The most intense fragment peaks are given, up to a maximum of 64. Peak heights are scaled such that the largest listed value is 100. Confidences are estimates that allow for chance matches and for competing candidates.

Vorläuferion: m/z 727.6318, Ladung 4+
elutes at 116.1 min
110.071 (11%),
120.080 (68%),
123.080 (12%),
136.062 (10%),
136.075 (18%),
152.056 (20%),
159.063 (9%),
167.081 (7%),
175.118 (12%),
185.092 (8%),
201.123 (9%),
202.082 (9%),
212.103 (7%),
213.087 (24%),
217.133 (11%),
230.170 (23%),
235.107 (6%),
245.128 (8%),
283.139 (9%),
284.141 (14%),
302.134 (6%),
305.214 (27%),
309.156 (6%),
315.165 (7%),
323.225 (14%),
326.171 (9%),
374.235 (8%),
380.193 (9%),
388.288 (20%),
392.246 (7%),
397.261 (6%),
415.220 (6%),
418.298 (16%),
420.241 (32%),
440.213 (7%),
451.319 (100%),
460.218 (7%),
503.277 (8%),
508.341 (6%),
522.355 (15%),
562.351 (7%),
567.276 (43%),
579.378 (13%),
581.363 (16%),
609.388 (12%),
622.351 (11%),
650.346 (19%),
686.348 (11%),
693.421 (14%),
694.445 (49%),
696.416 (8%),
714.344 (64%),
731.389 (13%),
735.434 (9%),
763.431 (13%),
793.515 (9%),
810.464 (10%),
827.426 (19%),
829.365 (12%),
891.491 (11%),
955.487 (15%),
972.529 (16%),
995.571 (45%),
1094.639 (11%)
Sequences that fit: {"[+304.2071]-DM[+15.9949]FLQPDLNSLVDFSTANQK[+304.2071]": "good"}
Mods: a TMTpro tag on the N-terminus, oxidation on M2 and a TMTpro tag on K20
Error: -0.0 ppm
Matched intensity: 47%
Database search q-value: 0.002
Protein: Myb-binding protein 1A (Mybbp1a, Q7TPV4)
Order not fixed by the main ion series: P6-A17
Annotated peaks:
120.080: imm F
305.214: cleaved tag
315.165: int(LNS)
326.171: int(PDL)
392.246: a1
415.220: int(SLVD)
420.241: b1
440.213: int(PDLN)
451.319: y1
503.277: b2-CH4SO
562.351: y2-NH3
567.276: b2
579.378: y2
650.346: b3-CH4SO
686.348: a3
693.421: y3
714.344: b3
763.431: b4-CH4SO
827.426: b4
891.491: b5-CH4SO
955.487: b5

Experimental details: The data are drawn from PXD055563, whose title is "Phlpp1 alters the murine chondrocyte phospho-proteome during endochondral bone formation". The sample comes from Mus musculus. The study asks whether the phosphatases Phlpp1 and Phlpp2 regulate endochondral ossification and how their loss changes chondrocyte signaling. Chondrocytes from wild type, Phlpp1-/-, Phlpp2-/- and Phlpp1/2 double knockout mice were profiled by TMTpro-multiplexed total and phospho-proteomics, alongside transcriptomics. The sample: material: chondrocytes; extract: phosphopeptide enriched (Fe-NTA); fraction: 10. The proteins were cleaved with trypsin. Data were collected on Orbitrap Fusion Lumos.